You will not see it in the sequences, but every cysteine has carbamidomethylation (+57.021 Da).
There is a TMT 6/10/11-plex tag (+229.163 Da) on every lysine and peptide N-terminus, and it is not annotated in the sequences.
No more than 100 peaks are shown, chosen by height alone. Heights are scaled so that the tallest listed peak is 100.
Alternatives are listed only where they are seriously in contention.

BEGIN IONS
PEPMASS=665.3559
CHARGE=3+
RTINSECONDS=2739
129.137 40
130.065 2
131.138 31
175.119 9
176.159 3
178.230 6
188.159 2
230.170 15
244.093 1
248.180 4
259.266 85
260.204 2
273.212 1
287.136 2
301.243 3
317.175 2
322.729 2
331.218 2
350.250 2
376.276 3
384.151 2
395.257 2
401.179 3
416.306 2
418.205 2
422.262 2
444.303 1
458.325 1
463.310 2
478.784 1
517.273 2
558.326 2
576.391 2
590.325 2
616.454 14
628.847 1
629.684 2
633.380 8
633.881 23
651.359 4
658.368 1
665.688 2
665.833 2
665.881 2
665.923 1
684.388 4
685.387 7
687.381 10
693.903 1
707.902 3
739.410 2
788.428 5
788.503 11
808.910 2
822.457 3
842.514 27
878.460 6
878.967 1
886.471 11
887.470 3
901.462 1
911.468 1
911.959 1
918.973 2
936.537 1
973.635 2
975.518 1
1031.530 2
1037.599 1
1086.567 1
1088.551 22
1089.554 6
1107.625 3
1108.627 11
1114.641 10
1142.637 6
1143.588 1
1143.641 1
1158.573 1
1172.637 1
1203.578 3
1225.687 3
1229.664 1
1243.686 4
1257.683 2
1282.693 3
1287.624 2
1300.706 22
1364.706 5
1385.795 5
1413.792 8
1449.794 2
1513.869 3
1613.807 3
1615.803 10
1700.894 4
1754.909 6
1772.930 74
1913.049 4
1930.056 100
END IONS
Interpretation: GKM[Oxidation]DGGWTGIVNER 90%
Modified residues: oxidation on M3; Elemental formula: C80[13C]8H142N22[15N]2O26S; Precursor error: +0.1 ppm; Bonds covered: 10 of 13; Protein match: Uncharacterized protein YndB (yndB, O31806); Location: 124-137; Precursor neutral mass: 1993.046 Da; Residues whose order the peaks leave open: G1-K2, G6-W7, N12-E13
Marked peaks:
129.137  reporter ion
131.138  reporter ion
175.119  y1
230.170  intact tag
287.136  y2-NH3
322.729  b2²⁺
401.179  y3-NH3
418.205  y3
517.273  y4
616.454  a2
687.381  y6
788.428  y7
842.514  b4-CH4SO
1031.530  y9
1088.551  y10
1089.554  y10+i
1142.637  b7-CH4SO
1143.641  b7-CH4SO+i
1203.578  y11
1243.686  b8-CH4SO
1300.706  b9-CH4SO
1364.706  b9
1413.792  b10-CH4SO

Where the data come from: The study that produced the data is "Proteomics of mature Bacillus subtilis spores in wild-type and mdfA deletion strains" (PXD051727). Organism of origin: Bacillus subtilis PY79. The sample: strain: PY79; material: mature spores; extract: high pH reversed-phase peptide fraction; fraction: 5. Protease: trypsin. Measurements were performed with Orbitrap Fusion as the instrument.